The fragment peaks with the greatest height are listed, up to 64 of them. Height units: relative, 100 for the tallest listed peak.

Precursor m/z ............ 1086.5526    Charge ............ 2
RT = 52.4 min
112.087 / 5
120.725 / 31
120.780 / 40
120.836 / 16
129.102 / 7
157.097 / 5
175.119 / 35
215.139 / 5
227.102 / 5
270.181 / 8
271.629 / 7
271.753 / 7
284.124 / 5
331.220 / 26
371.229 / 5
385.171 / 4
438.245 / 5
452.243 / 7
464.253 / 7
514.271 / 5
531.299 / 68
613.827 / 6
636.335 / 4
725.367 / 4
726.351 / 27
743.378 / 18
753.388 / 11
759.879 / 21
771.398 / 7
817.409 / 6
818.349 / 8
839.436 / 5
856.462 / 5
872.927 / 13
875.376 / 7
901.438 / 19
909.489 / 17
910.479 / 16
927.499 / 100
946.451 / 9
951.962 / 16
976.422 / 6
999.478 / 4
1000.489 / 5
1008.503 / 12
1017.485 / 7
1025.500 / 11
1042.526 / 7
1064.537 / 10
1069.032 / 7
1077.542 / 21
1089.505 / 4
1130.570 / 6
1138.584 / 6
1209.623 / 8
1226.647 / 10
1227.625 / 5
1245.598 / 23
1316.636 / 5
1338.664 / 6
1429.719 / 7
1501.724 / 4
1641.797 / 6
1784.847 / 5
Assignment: GVLTGPEYEALDALPDAERR
Confidence: confident, 99%
Mods: none | Molecular formula: C94H150N26O33 | Cleavages seen: 15 of 19 | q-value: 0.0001 | Organism: Homo sapiens | Precursor neutral mass: 2171.091 Da | Order not fixed by the main ion series: G1-V2, P6-E7, P15-D16, A17-E18
Peaks accounted for:
* 112.087 = immonium R-NH3
* 129.102 = a2
* 157.097 = b2
* 175.119 = y1
* 215.139 = int. LT
* 227.102 = int. PE
* 270.181 = b3
* 284.124 = int. GPE
* 331.220 = y2
* 371.229 = b4
* 385.171 = int. TGPE
* 514.271 = y4-NH3
* 531.299 = y4
* 613.827 = y11(2+)
* 636.335 = b7-H2O
* 725.367 = y6-H2O
* 726.351 = y6-NH3
* 743.378 = y6
* 759.879 = y13(2+)
* 817.409 = b8
* 839.436 = y7-NH3
* 856.462 = y7
* 872.927 = y15(2+)
* 901.438 = y16(2+)
* 909.489 = y8-H2O
* 910.479 = y8-NH3
* 927.499 = y8
* 946.451 = b9
* 951.962 = y17(2+)
* 1008.503 = y18(2+)
* 1017.485 = b10
* 1025.500 = y9-NH3
* 1042.526 = y9
* 1077.542 = precursor-H2O(2+)
* 1130.570 = b11
* 1138.584 = y10-NH3
* 1209.623 = y11-NH3
* 1226.647 = y11
* 1245.598 = b12
* 1316.636 = b13
* 1338.664 = y12-NH3
* 1429.719 = b14
* 1501.724 = y13-NH3
* 1641.797 = b16
* 1784.847 = y16-NH3

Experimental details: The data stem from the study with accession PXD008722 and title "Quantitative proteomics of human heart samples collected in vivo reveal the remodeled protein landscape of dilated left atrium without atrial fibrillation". In terms of species, the sample is from Homo sapiens. The sample: material: right atrium biopsy; clinical group: mitral valve regurgitation; fraction: 3. Proteolytic enzyme: trypsin. Fragment spectra were generated by HCD and measured on Q Exactive.